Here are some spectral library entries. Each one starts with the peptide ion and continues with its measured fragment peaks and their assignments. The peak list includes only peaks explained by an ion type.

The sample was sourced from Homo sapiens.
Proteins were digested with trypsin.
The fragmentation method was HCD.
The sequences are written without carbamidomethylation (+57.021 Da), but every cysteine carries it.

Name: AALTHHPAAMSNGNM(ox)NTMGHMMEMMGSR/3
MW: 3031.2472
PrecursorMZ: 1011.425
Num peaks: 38
110.072 10 imm. H
175.119 8 y1
275.125 9 HH internal
319.173 10 y3
466.277 16 a5
476.263 12 b5-H2O
494.274 22 b5
555.221 5 y9^2
581.254 4 y5
603.337 38 a6
631.332 92 b6
687.318 4 b14^2
710.296 4 y6
760.840 3 b15^2
830.317 3 y14^2
841.333 11 y7
859.879 4 b17-NH3^2
926.375 3 y25^3
926.704 8 y25^3 iso1
964.063 3 y26^3
964.391 8 y26^3 iso1
972.379 15 y8
990.091 87 p-CH4SO^3
1001.495 9 b10
1005.415 20 p-H2O^3
1005.751 69 p-NH3^3
1016.381 10 y18^2
1109.430 4 y9
1117.421 3 y20^2
1166.461 11 y10
1169.472 34 y22-CH4SO^2
1192.961 19 y22-NH3^2
1201.469 100 y22^2
1237.998 10 y23-CH4SO^2
1261.491 11 y23-NH3^2
1269.995 23 y23^2
1297.497 8 y11
1398.542 4 y12
Conf.: firm

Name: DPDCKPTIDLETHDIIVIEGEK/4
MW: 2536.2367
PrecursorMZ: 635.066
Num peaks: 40
110.071 34 imm. H
129.102 100 y1-H2O
130.086 27 y1-NH3
147.112 50 y1
185.091 100 a2
201.123 44 ID-CO internal
213.086 44 b2
215.138 15 TI internal
229.117 26 ID internal
253.092 20 HD internal
258.144 17 y2-H2O
276.064 26 DC internal
276.154 14 y2
289.132 22 CK internal
328.113 26 b3
333.176 81 y3
342.201 18 IDL internal
354.139 22 THD internal
427.218 22 PTID internal
444.207 24 y4-H2O
462.217 61 y4
464.214 15 b8^2
501.210 14 PDCK internal
508.231 45 b13^3
575.301 74 y5
576.814 24 y10^2
616.235 14 b5
627.337 33 y11^2
674.369 78 y6
748.403 19 y13^2
748.902 19 y13^2 iso1
761.842 21 b13^2
787.457 93 y7
805.915 45 y14^2
814.334 16 b7
900.540 23 y8
961.507 23 y17^2
962.008 32 y17^2 iso1
1015.563 45 y9
1152.622 18 y10
Conf.: firm

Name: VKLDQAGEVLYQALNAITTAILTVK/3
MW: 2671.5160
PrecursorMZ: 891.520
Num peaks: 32
129.102 52 y1-H2O
130.086 15 y1-NH3
136.075 99 imm. Y
147.112 33 y1
157.133 100 AL-CO internal
185.128 82 AL internal
200.103 15 QA internal
228.134 17 LN internal
229.118 20 LD internal
292.129 55 YQ internal
299.170 31 ALN internal
347.228 43 y3
357.177 16 LDQ internal
363.165 21 YQA internal
387.223 26 AITT internal
456.281 16 b4
460.312 53 y4
573.395 25 y5
644.433 23 y6
745.481 23 y7
841.441 42 b8
846.527 86 y8
857.458 18 b16^2
940.507 61 b9
959.611 51 y9
1030.647 27 y10
1035.584 25 b10-H2O
1036.566 15 b10-NH3
1053.590 76 b10
1144.690 57 y11
1216.660 34 b11
1257.772 15 y12
Conf.: good

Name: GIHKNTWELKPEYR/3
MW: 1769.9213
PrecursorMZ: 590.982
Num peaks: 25
102.055 9 imm. E
110.072 42 imm. H
136.076 7 imm. Y
143.118 19 a2
159.092 10 imm. W
175.119 8 y1
242.186 8 LK internal
266.161 8 HK internal
282.642 5 y4^2
290.161 11 b3-H2O
308.172 15 b3
338.182 31 y2
346.690 7 y5^2
483.744 5 b8^2
534.280 37 y12^3
564.278 100 y4
668.337 13 y10^2
692.372 22 y5
732.385 20 y11^2
800.921 8 y12^2
805.455 17 y6
837.430 13 b7
934.498 11 y7
966.473 11 b8
1079.565 9 b9
Conf.: firm

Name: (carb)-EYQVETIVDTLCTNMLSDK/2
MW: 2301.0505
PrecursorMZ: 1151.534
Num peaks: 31
130.087 12 y1-NH3
136.076 38 imm. Y
147.113 16 y1
173.056 42 b1
292.129 100 YQ internal
312.155 11 VET-H2O internal
318.109 7 b2-H2O
330.166 12 VET internal
336.119 36 b2
349.172 26 y3
391.199 21 YQV internal
462.257 20 y4
464.177 91 b3
520.243 16 YQVE internal
545.239 9 b4-H2O
563.246 74 b4
593.297 7 y5
692.290 11 b5
775.325 25 b6-H2O
790.376 32 y7-H2O
888.415 16 b7-H2O
950.414 18 y8-H2O
968.422 11 y8
1164.541 10 y10-H2O
1182.554 12 y10
1279.581 11 y11-H2O
1297.586 12 y11
1378.646 20 y12-H2O
1396.651 23 y12
1491.716 8 y13-H2O
1721.815 10 y15-H2O
Conf.: firm